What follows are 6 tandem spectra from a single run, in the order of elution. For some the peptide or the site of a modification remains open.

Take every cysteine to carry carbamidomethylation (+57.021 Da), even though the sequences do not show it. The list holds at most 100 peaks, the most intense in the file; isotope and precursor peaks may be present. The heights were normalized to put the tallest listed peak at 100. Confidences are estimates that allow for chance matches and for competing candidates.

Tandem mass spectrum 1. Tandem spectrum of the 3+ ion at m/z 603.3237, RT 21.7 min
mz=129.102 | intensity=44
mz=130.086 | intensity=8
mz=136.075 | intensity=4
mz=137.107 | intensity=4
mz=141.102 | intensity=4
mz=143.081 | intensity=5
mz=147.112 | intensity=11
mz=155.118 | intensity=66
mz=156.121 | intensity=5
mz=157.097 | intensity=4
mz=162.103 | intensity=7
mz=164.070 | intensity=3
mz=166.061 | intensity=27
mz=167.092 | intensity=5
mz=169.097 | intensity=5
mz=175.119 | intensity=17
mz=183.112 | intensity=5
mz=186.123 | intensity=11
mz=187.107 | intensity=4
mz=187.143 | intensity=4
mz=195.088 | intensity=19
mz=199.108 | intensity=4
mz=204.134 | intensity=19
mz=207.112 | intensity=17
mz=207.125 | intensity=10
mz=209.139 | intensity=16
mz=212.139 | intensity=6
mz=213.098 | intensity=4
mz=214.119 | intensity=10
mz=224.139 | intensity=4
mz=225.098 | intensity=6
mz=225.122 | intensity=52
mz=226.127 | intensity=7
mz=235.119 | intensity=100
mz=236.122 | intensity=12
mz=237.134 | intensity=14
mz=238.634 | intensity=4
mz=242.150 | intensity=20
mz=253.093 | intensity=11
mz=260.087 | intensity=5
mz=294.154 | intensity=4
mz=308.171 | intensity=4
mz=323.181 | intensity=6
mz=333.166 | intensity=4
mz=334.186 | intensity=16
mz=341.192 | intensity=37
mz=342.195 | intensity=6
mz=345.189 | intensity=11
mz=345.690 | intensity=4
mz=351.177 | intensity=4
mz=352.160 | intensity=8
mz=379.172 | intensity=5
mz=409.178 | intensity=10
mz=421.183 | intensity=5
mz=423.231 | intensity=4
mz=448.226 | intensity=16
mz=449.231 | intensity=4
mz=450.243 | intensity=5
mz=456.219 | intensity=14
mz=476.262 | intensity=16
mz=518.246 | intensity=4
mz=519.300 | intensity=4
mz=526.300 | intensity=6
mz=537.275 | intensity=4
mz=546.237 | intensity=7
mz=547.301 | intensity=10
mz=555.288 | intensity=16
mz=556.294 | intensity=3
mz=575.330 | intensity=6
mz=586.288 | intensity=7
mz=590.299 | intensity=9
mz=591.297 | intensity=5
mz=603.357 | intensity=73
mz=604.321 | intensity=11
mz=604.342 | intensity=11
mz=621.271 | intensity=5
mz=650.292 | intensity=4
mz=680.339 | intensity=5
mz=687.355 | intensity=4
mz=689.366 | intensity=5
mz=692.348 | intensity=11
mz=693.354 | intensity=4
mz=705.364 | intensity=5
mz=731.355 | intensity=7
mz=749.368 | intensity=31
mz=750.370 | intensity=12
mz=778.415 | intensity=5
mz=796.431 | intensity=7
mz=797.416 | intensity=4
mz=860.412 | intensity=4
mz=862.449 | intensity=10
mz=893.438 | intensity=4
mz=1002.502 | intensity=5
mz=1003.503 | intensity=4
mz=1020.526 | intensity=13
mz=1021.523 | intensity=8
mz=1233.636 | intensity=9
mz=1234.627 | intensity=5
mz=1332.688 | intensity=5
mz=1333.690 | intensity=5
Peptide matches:
1. [Delta:H(2)C(2)]-SKPHVNVGTIGHVDHGK (confidence 0.85)
Modified residues: an acetaldehyde adduct on the N-terminus
Monoisotopic mass: 1806.9489 Da
Backbone bonds with an ion: 14 of 16
Annotation:
mz,ion
225.122,b(2)-NH3
129.102,y(1)-H2O
341.192,y(3)
749.368,y(7)
242.150,b(2)
204.134,y(2)
555.288,y(5)
448.226,int. PHVN
334.186,int. PHV
476.262,b(4)
456.219,y(4)
1020.526,y(10)
750.370,y(7) M+1
186.123,y(2)-H2O
692.348,y(6)
147.112,y(1)
604.321,int. PHVNVG
345.189,b(6)²⁺
547.301,int. PHVNV
862.449,y(8)
409.178,int. GHVD
1233.636,y(12)
352.160,int. HVD
1021.523,y(10) M+1
130.086,y(1)-NH3
731.355,y(7)-H2O
226.127,b(2)-NH3 M+1
323.181,y(3)-H2O
342.195,y(3) M+1
575.330,b(5)
689.366,b(6)
450.243,int. HVNV
1002.502,y(10)-H2O
1332.688,y(13)
1333.690,y(13) M+1
238.634,b(4)²⁺
351.177,int. HVN
537.275,y(5)-H2O
345.690,b(6)²⁺ M+1
187.107,y(2)-NH3
294.154,int. GHV
423.231,b(8)²⁺
224.139,b(2)-H2O
449.231,int. PHVN M+1
308.171,int. IGH
1003.503,y(10)-H2O M+1
693.354,y(6) M+1
556.294,y(5) M+1

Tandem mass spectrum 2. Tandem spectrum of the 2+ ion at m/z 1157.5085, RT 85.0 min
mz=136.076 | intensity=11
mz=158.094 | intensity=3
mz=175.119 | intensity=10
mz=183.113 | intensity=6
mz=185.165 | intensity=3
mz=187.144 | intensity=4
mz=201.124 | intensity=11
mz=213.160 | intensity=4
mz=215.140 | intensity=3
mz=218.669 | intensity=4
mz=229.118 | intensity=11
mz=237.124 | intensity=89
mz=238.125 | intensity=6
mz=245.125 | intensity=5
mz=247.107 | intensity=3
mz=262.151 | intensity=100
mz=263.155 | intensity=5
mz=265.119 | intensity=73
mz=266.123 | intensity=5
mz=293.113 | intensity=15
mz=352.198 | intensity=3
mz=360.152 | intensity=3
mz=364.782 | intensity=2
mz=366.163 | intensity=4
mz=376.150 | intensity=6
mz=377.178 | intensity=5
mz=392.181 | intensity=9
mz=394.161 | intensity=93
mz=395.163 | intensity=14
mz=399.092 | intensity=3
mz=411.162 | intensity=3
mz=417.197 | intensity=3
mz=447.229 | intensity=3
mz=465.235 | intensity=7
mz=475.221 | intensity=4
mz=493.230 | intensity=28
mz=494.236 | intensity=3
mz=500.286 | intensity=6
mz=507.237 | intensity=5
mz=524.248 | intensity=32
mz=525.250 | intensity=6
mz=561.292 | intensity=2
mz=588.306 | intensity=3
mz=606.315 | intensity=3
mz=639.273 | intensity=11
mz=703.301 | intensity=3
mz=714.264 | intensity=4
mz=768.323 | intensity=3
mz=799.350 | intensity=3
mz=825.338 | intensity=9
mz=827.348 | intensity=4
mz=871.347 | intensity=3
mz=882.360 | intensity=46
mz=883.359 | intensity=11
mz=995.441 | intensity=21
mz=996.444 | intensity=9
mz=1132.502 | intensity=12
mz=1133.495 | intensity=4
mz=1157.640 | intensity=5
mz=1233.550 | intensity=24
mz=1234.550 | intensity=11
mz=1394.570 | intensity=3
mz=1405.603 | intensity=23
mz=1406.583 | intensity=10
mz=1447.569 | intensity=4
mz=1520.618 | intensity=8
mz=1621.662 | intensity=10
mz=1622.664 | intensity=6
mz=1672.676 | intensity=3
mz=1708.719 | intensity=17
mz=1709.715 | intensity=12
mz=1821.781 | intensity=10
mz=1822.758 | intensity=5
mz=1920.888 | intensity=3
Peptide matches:
1. TYEVLSTN[Deamidated]GDTHLGGEDFDSR (confidence 0.99)
Modified residues: deamidation on N8
Monoisotopic mass: 2313.0033 Da
Backbone bonds with an ion: 18 of 20
Annotation:
mz,ion
262.151,y(2)
394.161,b(3)
237.124,a(2)
265.119,b(2)
882.360,y(8)
524.248,y(4)
493.230,b(4)
1233.550,y(11)
1405.603,y(13)
995.441,y(9)
1708.719,y(16)
293.113,int. YE
395.163,b(3) M+1
1709.715,y(16) M+1
1132.502,y(10)
201.124,int. LS
883.359,y(8) M+1
1234.550,y(11) M+1
136.076,imm Y
639.273,y(5)
229.118,int. EV
1621.662,y(15)
1821.781,y(17)
175.119,y(1)
392.181,int. YEV
825.338,y(7)
996.444,y(9) M+1
1520.618,y(14)
465.235,a(4)
525.250,y(4) M+1
183.113,int. LS-H2O
376.150,b(3)-H2O
1622.664,y(15) M+1
238.125,a(2) M+1
263.155,y(2) M+1
377.178,y(3)
245.125,y(2)-NH3
266.123,b(2) M+1
213.160,int. VL
475.221,b(4)-H2O
366.163,a(3)
606.315,b(5)
185.165,int. VL-CO
494.236,b(4) M+1
588.306,b(5)-H2O
417.197,int. LSTN[Deamidated]
360.152,y(3)-NH3
411.162,int. GDTH
247.107,b(2)-H2O
158.094,y(1)-NH3
703.301,y(13)²⁺
768.323,y(6)
352.198,int. THL

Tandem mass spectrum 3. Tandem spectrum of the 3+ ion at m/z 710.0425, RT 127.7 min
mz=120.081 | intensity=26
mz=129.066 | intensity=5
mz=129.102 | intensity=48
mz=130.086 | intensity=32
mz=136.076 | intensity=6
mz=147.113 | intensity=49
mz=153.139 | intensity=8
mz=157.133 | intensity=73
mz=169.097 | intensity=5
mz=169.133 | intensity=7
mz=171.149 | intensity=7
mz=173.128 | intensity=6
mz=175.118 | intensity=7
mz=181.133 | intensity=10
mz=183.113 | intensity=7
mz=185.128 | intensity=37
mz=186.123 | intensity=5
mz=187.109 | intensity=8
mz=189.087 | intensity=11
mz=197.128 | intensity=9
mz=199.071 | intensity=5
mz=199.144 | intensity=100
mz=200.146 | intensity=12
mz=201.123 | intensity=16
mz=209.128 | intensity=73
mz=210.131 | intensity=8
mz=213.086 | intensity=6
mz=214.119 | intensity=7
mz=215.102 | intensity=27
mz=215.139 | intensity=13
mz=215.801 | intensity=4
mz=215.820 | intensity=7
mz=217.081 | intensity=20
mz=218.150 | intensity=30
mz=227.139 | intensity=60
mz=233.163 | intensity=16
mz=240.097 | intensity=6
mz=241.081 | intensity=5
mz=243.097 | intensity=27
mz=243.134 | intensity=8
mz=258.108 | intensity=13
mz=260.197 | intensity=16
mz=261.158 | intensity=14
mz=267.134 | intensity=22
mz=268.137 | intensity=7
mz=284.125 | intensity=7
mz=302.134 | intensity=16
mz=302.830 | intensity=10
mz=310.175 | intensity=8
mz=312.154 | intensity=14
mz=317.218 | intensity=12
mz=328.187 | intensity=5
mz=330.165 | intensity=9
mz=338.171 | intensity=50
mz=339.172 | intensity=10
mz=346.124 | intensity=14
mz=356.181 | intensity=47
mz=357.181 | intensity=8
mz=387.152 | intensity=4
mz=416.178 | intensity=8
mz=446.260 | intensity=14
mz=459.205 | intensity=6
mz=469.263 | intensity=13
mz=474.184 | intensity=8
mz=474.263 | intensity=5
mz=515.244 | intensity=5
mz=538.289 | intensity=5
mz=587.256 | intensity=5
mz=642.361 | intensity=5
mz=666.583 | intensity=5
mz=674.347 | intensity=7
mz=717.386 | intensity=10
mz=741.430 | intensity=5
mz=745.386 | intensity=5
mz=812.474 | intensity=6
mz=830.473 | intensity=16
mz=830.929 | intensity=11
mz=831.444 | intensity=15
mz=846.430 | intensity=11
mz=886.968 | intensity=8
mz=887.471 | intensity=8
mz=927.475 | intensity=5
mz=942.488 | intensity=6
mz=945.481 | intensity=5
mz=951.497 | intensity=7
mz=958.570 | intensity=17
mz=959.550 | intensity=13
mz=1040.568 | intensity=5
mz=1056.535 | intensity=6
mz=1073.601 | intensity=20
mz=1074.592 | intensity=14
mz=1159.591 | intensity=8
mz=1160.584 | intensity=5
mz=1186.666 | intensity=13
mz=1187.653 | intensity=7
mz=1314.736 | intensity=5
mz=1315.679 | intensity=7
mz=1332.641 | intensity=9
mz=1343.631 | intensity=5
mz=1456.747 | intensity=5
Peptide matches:
1. [Delta:H(2)C(2)]-ISELSEEQIDKLRDEVAK (confidence 0.90)
Modified residues: an acetaldehyde adduct on the N-terminus
Monoisotopic mass: 2127.1059 Da
Backbone bonds with an ion: 13 of 17
Annotation:
mz,ion
199.144,a(2)
209.128,b(2)-H2O
227.139,b(2)
338.171,b(3)-H2O
147.113,y(1)
129.102,y(1)-H2O
356.181,b(3)
130.086,y(1)-NH3
218.150,y(2)
217.081,int. SE
1073.601,y(9)
958.570,y(8)
201.123,y(2)-NH3
830.473,y(7)
446.260,y(4)
346.124,int. SEE
312.154,int. SEL-H2O
258.108,int. EQ
215.139,int. EL-CO
469.263,b(4)
1186.666,y(10)
200.146,a(2) M+1
317.218,y(3)
189.087,int. SE-CO
717.386,y(6)
339.172,b(3)-H2O M+1
330.165,int. SEL
474.184,int. SEEQ
243.134,int. EL
886.968,y(15)²⁺
887.471,y(15)²⁺ M+1
357.181,b(3) M+1
210.131,b(2)-H2O M+1
951.497,y(16)²⁺
942.488,y(16)-H2O²⁺
240.097,int. EQ-H2O
459.205,int. ELSE
199.071,int. SE-H2O
538.289,b(5)-H2O
1314.736,y(11)
328.187,a(3)
387.152,int. EEQ

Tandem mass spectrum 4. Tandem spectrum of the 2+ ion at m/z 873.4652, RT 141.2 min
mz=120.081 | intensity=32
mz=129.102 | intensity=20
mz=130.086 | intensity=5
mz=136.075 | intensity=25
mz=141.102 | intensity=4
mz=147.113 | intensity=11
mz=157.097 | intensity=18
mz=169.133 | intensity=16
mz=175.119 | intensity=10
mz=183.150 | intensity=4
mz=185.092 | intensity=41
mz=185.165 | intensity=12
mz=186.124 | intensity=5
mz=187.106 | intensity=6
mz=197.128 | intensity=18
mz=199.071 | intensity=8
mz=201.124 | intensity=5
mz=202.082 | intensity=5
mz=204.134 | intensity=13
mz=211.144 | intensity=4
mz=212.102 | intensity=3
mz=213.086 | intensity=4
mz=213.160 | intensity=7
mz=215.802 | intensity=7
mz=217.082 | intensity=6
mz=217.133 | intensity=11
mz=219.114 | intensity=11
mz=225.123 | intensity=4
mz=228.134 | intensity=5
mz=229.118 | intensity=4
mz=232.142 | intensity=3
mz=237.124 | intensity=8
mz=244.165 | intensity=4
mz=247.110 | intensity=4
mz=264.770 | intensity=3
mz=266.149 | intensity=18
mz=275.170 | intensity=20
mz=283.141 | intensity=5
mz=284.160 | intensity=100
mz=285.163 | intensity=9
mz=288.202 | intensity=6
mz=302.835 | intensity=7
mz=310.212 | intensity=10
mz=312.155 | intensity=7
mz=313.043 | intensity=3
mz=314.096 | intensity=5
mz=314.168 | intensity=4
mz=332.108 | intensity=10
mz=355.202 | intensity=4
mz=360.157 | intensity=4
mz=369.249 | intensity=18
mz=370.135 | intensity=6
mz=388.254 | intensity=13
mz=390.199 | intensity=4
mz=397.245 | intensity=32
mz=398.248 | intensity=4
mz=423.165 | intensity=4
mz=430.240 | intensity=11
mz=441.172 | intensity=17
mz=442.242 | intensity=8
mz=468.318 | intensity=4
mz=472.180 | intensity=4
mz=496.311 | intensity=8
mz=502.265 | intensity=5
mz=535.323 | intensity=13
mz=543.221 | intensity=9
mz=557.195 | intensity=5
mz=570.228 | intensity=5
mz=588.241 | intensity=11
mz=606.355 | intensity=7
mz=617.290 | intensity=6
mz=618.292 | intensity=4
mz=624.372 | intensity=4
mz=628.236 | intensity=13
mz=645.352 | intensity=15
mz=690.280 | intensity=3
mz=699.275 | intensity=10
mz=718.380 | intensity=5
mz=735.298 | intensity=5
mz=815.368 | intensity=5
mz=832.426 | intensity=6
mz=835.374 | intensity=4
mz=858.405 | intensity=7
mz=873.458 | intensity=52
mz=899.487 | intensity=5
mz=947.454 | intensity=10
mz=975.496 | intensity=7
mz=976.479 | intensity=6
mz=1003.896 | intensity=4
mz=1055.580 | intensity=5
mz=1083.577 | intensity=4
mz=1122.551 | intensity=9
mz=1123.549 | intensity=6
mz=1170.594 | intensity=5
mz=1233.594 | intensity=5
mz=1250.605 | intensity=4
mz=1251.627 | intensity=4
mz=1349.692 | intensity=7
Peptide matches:
1. SPVIVQFSN[Ammonia-loss]GGAAFIAGK (confidence 0.70)
Annotation:
mz,ion
284.160,b(3)
873.458,prec²⁺
185.092,b(2)
120.081,imm F
397.245,b(4)
129.102,y(1)-H2O
275.170,y(3)
197.128,int. PV
266.149,b(3)-H2O
369.249,a(4)
157.097,a(2)
169.133,int. PV-CO
388.254,y(4)
204.134,y(2)
535.323,y(5)
185.165,int. VI-CO
147.113,y(1)
219.114,int. AF
310.212,int. PVI
285.163,b(3) M+1
1122.551,y(12)
496.311,b(5)
213.160,int. VI
606.355,y(6)
975.496,y(11)
1349.692,y(14)
617.290,y(13)-NH3²⁺
1123.549,y(12) M+1
187.106,y(2)-NH3
228.134,int. VQ
1233.594,y(13)-NH3
130.086,y(1)-NH3
186.124,y(2)-H2O
398.248,b(4) M+1
468.318,a(5)
624.372,b(6)
1250.605,y(13)

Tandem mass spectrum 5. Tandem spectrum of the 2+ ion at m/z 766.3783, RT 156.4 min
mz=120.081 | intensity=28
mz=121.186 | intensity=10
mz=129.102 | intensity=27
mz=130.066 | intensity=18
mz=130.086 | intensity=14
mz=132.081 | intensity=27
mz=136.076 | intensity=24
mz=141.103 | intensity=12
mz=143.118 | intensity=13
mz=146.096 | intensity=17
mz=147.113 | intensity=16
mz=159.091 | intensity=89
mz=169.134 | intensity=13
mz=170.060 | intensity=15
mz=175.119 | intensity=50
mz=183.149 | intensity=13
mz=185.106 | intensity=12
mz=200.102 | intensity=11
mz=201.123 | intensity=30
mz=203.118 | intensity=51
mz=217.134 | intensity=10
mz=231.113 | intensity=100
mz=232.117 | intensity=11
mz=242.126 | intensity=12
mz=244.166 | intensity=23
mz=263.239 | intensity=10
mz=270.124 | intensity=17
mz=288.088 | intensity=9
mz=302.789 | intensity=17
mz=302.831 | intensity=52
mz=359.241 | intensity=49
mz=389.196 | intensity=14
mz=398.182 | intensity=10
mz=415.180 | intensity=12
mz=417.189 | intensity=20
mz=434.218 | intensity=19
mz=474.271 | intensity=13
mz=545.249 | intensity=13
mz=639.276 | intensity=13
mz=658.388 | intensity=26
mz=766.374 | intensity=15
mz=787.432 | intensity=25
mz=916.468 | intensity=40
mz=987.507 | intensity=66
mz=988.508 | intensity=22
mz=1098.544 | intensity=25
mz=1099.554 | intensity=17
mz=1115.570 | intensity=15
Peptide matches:
1. [Delta:H(2)C(2)]-FGWQAEEAIDIAR (confidence 0.85)
Modified residues: an acetaldehyde adduct on the N-terminus
Monoisotopic mass: 1530.7467 Da
Backbone bonds with an ion: 9 of 12
Annotation:
mz,ion
231.113,b(2)
159.091,imm W
987.507,y(9)
203.118,a(2)
175.119,y(1)
359.241,y(3)
916.468,y(8)
120.081,imm F
658.388,y(6)
1098.544,y(10)-NH3
787.432,y(7)
988.508,y(9) M+1
417.189,b(3)
146.096,a(1)
1099.554,y(10)-NH3 M+1
1115.570,y(10)
389.196,a(3)
474.271,y(4)
545.249,b(4)
232.117,b(2) M+1
200.102,int. QA

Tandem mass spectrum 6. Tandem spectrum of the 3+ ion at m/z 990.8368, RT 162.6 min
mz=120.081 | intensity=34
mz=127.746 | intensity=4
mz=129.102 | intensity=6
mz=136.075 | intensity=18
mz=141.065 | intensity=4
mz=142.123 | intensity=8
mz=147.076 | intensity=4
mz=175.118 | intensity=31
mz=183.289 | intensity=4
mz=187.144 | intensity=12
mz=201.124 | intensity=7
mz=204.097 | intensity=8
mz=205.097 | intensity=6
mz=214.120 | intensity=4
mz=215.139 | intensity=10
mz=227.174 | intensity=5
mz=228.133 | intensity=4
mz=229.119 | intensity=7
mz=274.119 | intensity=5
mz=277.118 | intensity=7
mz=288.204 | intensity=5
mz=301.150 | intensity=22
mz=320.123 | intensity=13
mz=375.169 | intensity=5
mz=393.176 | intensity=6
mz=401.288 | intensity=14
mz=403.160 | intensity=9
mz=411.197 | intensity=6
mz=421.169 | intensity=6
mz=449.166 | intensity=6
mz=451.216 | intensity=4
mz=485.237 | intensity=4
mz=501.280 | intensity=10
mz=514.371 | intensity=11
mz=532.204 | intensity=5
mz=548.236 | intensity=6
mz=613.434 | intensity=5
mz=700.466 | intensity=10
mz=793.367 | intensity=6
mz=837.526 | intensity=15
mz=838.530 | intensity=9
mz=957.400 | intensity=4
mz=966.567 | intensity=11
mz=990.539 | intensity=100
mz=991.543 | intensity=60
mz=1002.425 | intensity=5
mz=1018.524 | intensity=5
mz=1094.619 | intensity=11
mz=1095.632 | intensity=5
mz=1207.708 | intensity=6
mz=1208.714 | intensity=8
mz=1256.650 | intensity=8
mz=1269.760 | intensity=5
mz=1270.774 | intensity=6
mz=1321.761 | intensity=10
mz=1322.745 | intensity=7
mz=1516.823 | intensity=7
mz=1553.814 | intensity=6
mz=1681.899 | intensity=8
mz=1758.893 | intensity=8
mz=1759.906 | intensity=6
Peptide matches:
1. LTNGFEVSSYIGGEGHN[Deamidated]LQEHSVILIR (confidence 0.75)
2. LTN[Deamidated]GFEVSSYIGGEGHNLQEHSVILIR (confidence 0.15)
The fragments leave the site open.
Annotation for the first candidate:
mz,ion
120.081,imm F
175.118,y(1)
136.075,imm Y
837.526,y(7)
401.288,y(3)
187.144,a(2)
966.567,y(8)
1094.619,y(9)
514.371,y(4)
215.139,b(2)
700.466,y(6)
838.530,y(7) M+1
1208.714,y(10) M+1
201.124,int. EV-CO
1516.823,y(13)
1322.745,y(11)
277.118,int. FE
229.119,int. EV
1207.708,y(10)
205.097,int. GF
288.204,y(2)
613.434,y(5)
227.174,int. IL
1095.632,y(9) M+1
1018.524,y(18)²⁺
228.133,int. IGG
451.216,int. SSYI

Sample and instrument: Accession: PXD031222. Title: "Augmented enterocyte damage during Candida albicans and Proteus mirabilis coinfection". The study covers Candida albicans and Proteus mirabilis HI4320. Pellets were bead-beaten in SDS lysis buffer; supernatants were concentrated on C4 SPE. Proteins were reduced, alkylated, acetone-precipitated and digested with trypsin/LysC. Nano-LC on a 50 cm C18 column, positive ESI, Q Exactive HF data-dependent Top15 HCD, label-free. Sample conditions: strain: HI4320; medium: KBM cell culture medium; treatment: none (unconditioned medium); time: 5 h. The peptides result from digestion with trypsin. The mass spectrometer was Q Exactive HF.